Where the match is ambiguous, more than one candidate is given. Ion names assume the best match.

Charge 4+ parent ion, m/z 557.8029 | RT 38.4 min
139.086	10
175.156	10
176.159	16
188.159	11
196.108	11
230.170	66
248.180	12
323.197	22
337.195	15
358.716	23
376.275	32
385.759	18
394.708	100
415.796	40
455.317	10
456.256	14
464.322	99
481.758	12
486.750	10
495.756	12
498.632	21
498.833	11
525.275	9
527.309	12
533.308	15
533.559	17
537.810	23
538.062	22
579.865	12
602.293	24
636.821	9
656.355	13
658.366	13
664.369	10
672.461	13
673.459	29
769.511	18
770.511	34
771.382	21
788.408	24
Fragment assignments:
  376.275 y1
  415.796 y3²⁺
  464.322 y4²⁺
  337.195 b4²⁺
  788.408 b5
  394.708 b5²⁺
  495.756 b7²⁺
  498.833 y5-H3PO4²⁺
  527.309 b3-NH3
  656.355 b4-NH3
  771.382 b5-NH3
  486.750 b7-H2O²⁺
  602.293 b10-H3PO4²⁺
  533.308 prec-H3PO4⁴⁺
  455.317 internal-PK[+229.1629]
  230.170 intact tag
  533.559 prec-H3PO4⁴⁺ iso1
Suggested sequence: [+229.1629]-RASEDTTSGS[+79.9663]PPK[+229.1629]K[+229.1629] - 65% / [+229.1629]-RASEDTT[+79.9663]SGSPPK[+229.1629]K[+229.1629] - 20% / [+229.1629]-RASEDT[+79.9663]TSGSPPK[+229.1629]K[+229.1629] - 10%
The fragments leave the site open.
Observed mass: 2227.182 Da

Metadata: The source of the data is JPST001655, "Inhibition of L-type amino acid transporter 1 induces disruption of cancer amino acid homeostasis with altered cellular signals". Sample source (organism): Homo sapiens. Experimental condition: material: biliary tract cancer cells; strain: KKU-213; time: 30 min; extract: Fe(III)-IMAC phosphopeptide enrichment. The digestion used trypsin. Instrument for these spectra: Q Exactive.